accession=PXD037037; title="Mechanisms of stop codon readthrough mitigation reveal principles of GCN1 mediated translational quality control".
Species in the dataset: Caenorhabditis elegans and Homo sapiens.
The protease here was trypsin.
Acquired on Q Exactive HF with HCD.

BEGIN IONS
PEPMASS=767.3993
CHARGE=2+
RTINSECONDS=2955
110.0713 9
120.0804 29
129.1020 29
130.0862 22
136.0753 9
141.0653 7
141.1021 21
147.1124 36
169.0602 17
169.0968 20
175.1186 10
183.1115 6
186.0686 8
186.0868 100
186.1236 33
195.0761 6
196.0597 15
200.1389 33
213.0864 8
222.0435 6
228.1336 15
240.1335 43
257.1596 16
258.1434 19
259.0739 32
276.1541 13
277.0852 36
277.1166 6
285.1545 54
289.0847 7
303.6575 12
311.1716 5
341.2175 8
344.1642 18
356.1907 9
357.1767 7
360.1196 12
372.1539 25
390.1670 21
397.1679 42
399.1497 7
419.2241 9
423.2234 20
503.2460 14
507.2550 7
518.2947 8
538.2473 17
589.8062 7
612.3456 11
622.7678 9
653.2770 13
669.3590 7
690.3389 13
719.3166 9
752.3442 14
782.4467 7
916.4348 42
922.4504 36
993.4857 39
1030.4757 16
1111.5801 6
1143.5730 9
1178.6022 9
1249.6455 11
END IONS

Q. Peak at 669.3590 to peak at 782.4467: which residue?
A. The interval measures 113.0877 and matches leucine or isoleucine (L/I), residue mass 113.0841.

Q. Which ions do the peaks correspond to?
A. 147.1124 [y(1) +K]; 276.1541 [y(2) +E]; 423.2234 [y(3) +F]; 538.2473 [y(4) +D]; 653.2770 [y(5) +D]; 752.3442 [y(6) +V]; 922.4504 [y(8) +GL]; 993.4857 [y(9) +A]; 1178.6022 [y(10) +K[Carbamidomethyl]]; 589.8062 [y(10)^2+]; 1249.6455 [y(11) +A]; 186.0868 [b(2) +AN]; 285.1545 [b(3) +V]; 356.1907 [b(4) +A]; 612.3456 [b(6) +K[Carbamidomethyl]A]; 669.3590 [b(7) +G]; 782.4467 [b(8) +L]; 1111.5801 [b(11) +VDD]; 129.1020 [y(1)-18]; 130.0862 [y(1)-17]; 258.1434 [y(2)-18]; 169.0602 [b(2)-17]; 257.1596 [a(3)]; 277.1166 [internal-FE]; 341.2175 [internal-AGLV]; 120.0804 [imm(F)]

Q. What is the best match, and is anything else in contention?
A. ANVAK[Carbamidomethyl]AGLVDDFEK
Conf.: 90%

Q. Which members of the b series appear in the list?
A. b2, b3, b4, b6, b7, b8 and b11.

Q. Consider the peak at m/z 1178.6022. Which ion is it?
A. The signal at m/z 1178.6022 is annotated y(10): the last 10 residues (KAGLVDDFEK), charge 1+.